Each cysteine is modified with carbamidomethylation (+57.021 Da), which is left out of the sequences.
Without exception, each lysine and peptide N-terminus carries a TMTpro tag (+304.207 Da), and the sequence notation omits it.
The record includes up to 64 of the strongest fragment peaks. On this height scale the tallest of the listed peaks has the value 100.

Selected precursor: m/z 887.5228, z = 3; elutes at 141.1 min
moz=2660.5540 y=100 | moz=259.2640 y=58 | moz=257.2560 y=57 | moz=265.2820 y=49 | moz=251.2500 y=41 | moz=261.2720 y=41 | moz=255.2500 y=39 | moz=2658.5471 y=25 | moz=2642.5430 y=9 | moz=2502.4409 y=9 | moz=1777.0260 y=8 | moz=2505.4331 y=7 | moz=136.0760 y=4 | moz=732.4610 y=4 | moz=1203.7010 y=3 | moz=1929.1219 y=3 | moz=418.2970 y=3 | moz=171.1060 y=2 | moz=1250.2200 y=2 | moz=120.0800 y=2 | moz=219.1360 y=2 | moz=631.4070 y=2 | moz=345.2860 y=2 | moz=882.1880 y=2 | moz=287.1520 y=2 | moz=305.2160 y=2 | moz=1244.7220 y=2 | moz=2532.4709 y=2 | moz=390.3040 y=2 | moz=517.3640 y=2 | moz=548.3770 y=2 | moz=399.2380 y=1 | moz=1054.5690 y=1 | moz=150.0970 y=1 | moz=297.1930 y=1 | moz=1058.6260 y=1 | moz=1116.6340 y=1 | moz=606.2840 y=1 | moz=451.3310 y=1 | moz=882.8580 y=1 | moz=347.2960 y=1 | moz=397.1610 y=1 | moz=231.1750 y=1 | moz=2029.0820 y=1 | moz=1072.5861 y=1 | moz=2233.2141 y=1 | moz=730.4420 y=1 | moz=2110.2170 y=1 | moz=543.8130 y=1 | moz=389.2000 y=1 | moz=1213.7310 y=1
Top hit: IVNTPFQVLMNSEKK [90%]
Mods: only the fixed ones
Molecular formula: C102[13C]21H205N23[15N]6O32S
Monoisotopic mass: 2659.5553 Da
Intensity explained: 24%
Bonds covered: 6 of 14
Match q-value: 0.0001
Species: Cricetulus griseus
Assigned peaks: {"y5": 1213.7310, "y11": 1929.1219, "y13++": 1072.5861, "b1": 418.2970, "b2": 517.3640, "b3": 631.4070, "b4": 732.4610, "b8": 1203.7010, "a1": 390.3040, "precursor": 2660.5540, "immonium F": 120.0800}

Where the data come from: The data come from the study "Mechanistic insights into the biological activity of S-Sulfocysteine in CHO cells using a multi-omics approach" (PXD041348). The sample under study is from Cricetulus griseus. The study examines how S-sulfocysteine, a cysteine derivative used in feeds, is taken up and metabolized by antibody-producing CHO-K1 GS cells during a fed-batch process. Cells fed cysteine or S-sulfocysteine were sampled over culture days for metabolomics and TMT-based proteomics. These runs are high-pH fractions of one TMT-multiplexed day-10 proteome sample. Enzymatic digestion was performed using trypsin. Source instrument: timsTOF Pro.